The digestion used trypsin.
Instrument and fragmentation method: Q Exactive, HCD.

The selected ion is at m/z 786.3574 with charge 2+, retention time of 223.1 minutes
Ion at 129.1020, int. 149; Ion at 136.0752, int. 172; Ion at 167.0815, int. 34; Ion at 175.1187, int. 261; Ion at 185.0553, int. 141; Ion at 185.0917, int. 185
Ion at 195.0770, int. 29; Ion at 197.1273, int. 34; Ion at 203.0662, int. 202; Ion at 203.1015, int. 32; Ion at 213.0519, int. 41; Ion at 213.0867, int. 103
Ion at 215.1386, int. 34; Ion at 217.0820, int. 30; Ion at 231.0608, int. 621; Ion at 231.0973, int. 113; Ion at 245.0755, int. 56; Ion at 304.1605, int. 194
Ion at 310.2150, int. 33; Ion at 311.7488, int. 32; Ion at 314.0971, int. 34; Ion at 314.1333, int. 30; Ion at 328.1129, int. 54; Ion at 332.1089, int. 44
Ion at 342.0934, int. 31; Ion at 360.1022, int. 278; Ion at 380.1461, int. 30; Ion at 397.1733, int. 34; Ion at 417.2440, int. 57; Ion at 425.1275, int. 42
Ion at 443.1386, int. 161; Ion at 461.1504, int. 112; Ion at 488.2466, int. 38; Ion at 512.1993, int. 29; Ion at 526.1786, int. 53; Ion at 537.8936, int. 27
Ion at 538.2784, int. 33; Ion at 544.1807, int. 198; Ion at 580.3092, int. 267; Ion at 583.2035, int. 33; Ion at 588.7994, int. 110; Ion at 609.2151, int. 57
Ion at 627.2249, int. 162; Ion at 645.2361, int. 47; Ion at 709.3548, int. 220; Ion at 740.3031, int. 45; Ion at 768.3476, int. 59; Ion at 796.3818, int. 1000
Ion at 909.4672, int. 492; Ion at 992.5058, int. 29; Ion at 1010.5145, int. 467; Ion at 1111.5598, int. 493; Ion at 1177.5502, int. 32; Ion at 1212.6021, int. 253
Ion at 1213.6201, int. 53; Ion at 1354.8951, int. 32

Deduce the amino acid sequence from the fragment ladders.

Precursor neutral mass is 1570.700 Da (m/z 786.3574, charge state 2+).

y ions read from the C-terminal end; the starting point is water plus a proton (19.018):
y1 175.1187: +156.1009 = R
y2 304.1605: +129.0418 = E
y3 417.2440: +113.0835 = L/I
y4 580.3092: +163.0652 = Y
y5 709.3548: +129.0456 = E
y6 796.3818: +87.0270 = S
y7 909.4672: +113.0854 = L/I
y8 1010.5145: +101.0473 = T
y9 1111.5598: +101.0453 = T
y10 1212.6021: +101.0423 = T
Delta mass, final y ion to intact peptide (MH+): 359.11 = an unresolved gap

From the N-terminus, the b series, with one proton (1.007) as its origin:
b2 231.0608: +230.0535 = perhaps D + D
b3 360.1022: +129.0414 = E
b4 461.1504: +101.0482 = T

Reading, N- to C-terminus: (230.0535 Da)ETTTLSEYLER (unresolved stretches are given as masses). Any L could be I.

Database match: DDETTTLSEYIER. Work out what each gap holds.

230.0535 Da is DD, whose residues add up to 230.054.
Its calculated mass is 1570.700 Da, and the precursor gives 1570.700.

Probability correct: 99%
Ions assigned: {"y6": 796.38, "b2": 231.06, "y9": 1111.56, "y7": 909.47, "y8": 1010.51, "b3": 360.10, "y4": 580.31, "y1": 175.12, "y10": 1212.60, "y5": 709.35, "a2": 203.07, "y2": 304.16, "TT-H2O internal": 185.09, "imm. Y": 136.08, "b4-H2O": 443.14, "ET internal": 231.10, "b4": 461.15, "ET-H2O internal": 213.09, "y3": 417.24, "DE internal": 245.08, "b6-H2O": 645.24, "a3": 332.11, "b2-H2O": 213.05, "TL internal": 215.14, "TL-H2O internal": 197.13, "TT internal": 203.10, "b3-H2O": 342.09, "SE internal": 217.08, "SEY internal": 380.15, "y8-H2O": 992.51}